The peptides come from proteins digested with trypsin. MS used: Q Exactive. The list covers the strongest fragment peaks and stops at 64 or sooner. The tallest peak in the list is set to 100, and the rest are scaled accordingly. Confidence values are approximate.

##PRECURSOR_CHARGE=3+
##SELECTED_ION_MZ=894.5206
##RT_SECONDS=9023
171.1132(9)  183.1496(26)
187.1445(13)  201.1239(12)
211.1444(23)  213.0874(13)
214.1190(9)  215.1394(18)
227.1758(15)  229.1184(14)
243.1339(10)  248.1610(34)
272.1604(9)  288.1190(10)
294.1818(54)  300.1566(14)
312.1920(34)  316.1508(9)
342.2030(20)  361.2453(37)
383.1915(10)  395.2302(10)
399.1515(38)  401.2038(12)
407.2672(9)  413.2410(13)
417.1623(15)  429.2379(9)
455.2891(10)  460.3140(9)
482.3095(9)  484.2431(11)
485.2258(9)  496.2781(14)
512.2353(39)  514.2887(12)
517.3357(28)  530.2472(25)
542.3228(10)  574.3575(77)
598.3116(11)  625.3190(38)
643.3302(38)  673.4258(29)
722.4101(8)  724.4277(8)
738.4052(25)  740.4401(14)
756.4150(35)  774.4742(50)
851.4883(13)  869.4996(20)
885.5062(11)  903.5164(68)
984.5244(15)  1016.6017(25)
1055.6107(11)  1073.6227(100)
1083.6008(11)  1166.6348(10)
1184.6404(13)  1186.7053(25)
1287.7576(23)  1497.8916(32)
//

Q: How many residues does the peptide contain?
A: Peptide length = 26 residues.

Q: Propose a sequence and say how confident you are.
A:
1. ETADLLLLDVTPLTLGIETVGGVLTK (99%)

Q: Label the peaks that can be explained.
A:
mz,ion
171.1132,int LG
183.1496,int PL-CO
187.1445,int LT-CO
201.1239,int VT
211.1444,int PL
213.0874,b2-H2O
214.1190,int VGG
215.1394,int LT
227.1758,int LL
229.1184,int DL
243.1339,int IE
248.1610,y2
272.1604,int TLG
288.1190,int TAD
294.1818,int TPL-H2O
300.1566,int ADL
312.1920,int TPL
316.1508,int DVT
342.2030,int DLL
361.2453,y3
399.1515,b4-H2O
401.2038,int TADL
413.2410,int ADLL
417.1623,b4
429.2379,int LDVT
455.2891,int DLLL
460.3140,y4
512.2353,b5-H2O
517.3357,y5
530.2472,b5
574.3575,y6
625.3190,b6-H2O
643.3302,b6
673.4258,y7
738.4052,b7-H2O
740.4401,y15-H2O²⁺
756.4150,b7
774.4742,y8
851.4883,b8-H2O
869.4996,b8
885.5062,y9-H2O
903.5164,y9
984.5244,b9
1016.6017,y10
1055.6107,y11-H2O
1073.6227,y11
1083.6008,b10
1166.6348,b11-H2O
1184.6404,b11
1186.7053,y12
1287.7576,y13
1497.8916,y15

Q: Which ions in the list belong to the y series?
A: y2, y3, y4, y5, y6, y7, y8, y9, y10, y11, y12, y13 and y15.

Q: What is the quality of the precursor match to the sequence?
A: Calc. m/z 894.5123, error +9.3 ppm.

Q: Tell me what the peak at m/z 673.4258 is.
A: mz=673.4258; ion=y7; description=the last 7 residues (VGGVLTK), charge 1+

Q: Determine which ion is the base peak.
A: The peak at m/z 1073.6227 is y11: the last 11 residues (GIETVGGVLTK), charge 1+.